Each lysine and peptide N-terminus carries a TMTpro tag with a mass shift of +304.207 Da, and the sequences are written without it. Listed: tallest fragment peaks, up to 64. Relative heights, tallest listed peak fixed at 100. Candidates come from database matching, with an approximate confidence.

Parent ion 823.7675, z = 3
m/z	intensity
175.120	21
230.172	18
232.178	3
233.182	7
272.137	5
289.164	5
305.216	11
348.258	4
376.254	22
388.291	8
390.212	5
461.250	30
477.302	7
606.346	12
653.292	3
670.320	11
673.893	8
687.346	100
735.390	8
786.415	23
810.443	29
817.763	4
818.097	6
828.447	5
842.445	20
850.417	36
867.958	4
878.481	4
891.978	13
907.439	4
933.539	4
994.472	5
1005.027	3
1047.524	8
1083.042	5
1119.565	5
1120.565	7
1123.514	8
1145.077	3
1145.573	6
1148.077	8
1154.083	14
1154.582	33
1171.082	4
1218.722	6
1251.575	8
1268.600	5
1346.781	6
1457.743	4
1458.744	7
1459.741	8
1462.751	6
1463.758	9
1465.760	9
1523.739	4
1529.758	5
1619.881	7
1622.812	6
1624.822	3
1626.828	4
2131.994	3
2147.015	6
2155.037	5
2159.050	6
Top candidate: ATEEDGSEQKVPEATNR [high]
Modified residues: only the fixed ones
Chemical formula: C90[13C]14H171N25[15N]4O39
Theoretical neutral mass: 2468.2640 Da
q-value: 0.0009
What each peak is: y1 at 175.120, y2-NH3 at 272.137, y2 at 289.164, intact tag at 305.216, a1 at 348.258, b1 at 376.254, y3 at 390.212, y4 at 461.250, b2 at 477.302, b3 at 606.346, y6-NH3 at 670.320, y9 2+ at 673.893, y6 at 687.346, b4 at 735.390, y7 at 786.415, y12 2+ at 810.443, prec-H2O 3+ at 817.763, prec-NH3 3+ at 818.097, b10 2+ at 842.445, b5 at 850.417, y13 2+ at 867.958, b11 2+ at 891.978, b6 at 907.439, b7 at 994.472, b13 2+ at 1005.027, y16 2+ at 1047.524, b8 at 1123.514, y8 at 1218.722, b9 at 1251.575, y9 at 1346.781, y12 at 1619.881

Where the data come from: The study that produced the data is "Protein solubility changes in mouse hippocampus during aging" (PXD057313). The sample originates from Mus musculus. Proteins were digested with trypsin. Instrument used: Orbitrap Exploris 480. Fragmentation used: HCD.